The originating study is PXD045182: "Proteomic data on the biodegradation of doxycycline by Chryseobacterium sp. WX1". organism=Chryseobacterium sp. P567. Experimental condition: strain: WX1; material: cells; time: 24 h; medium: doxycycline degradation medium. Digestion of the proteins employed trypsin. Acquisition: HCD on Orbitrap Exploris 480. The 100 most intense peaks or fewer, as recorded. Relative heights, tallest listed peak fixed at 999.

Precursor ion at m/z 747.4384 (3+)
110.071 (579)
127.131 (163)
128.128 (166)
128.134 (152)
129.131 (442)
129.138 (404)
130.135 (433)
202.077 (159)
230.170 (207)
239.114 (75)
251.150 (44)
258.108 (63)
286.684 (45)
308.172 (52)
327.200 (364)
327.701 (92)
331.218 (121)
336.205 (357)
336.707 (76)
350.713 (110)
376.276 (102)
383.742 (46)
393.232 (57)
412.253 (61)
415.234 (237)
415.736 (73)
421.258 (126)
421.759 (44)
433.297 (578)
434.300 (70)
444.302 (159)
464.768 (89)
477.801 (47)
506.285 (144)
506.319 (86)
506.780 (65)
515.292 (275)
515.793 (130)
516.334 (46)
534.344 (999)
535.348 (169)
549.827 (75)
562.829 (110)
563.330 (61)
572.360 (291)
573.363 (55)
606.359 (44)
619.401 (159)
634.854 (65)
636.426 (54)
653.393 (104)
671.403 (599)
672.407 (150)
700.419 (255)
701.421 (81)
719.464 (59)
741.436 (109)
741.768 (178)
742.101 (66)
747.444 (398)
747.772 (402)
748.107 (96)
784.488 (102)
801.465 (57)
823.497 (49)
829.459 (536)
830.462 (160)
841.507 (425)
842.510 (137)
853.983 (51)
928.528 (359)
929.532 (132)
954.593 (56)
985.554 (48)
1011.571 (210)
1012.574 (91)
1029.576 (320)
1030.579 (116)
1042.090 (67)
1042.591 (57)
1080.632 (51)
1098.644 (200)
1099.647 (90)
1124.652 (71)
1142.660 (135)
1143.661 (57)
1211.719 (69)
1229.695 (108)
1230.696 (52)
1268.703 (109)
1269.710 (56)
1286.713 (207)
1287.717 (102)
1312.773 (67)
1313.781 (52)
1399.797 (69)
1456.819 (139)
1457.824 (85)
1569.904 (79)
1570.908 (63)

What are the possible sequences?
[TMT6plex]-TLQQEVTLSGIGLHTGK[TMT6plex]
Confidence in the match: high

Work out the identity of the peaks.
  110.071 imm(H)
  127.131 reporter ion
  128.128 reporter ion
  128.134 reporter ion
  129.131 reporter ion
  129.138 reporter ion
  130.135 reporter ion
  230.170 whole tag
  239.114 internal HT
  251.150 internal LH
  258.108 internal QE
  308.172 internal GLH
  327.200 y4-H2O²⁺
  327.701 y4-H2O²⁺ M+1
  331.218 b1
  336.205 y4²⁺
  336.707 y4²⁺ M+1
  376.276 y1
  383.742 y5-H2O²⁺
  412.253 y6-H2O²⁺
  421.258 y6²⁺
  421.759 y6²⁺ M+1
  433.297 y2
  434.300 y2 M+1
  444.302 b2
  477.801 y7²⁺
  516.334 y3-H2O
  534.344 y3
  535.348 y3 M+1
  549.827 y9²⁺
  572.360 b3
  573.363 b3 M+1
  653.393 y4-H2O
  671.403 y4
  672.407 y4 M+1
  700.419 b4
  701.421 b4 M+1
  741.436 precursor-H2O³⁺
  741.768 precursor-NH3³⁺
  742.101 precursor-NH3³⁺ M+1
  784.488 y5
  801.465 a5
  823.497 y6-H2O
  829.459 b5
  830.462 b5 M+1
  841.507 y6
  842.510 y6 M+1
  853.983 b14²⁺
  928.528 b6
  929.532 b6 M+1
  954.593 y7
  1011.571 b7-H2O
  1012.574 b7-H2O M+1
  1029.576 b7
  1030.579 b7 M+1
  1080.632 y9-H2O
  1098.644 y9
  1099.647 y9 M+1
  1124.652 b8-H2O
  1142.660 b8
  1143.661 b8 M+1
  1211.719 y10
  1229.695 b9
  1230.696 b9 M+1
  1268.703 b10-H2O
  1269.710 b10-H2O M+1
  1286.713 b10
  1287.717 b10 M+1
  1312.773 y11
  1313.781 y11 M+1
  1399.797 b11
  1456.819 b12
  1457.824 b12 M+1
  1569.904 b13
  1570.908 b13 M+1

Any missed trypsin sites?
No missed cleavages.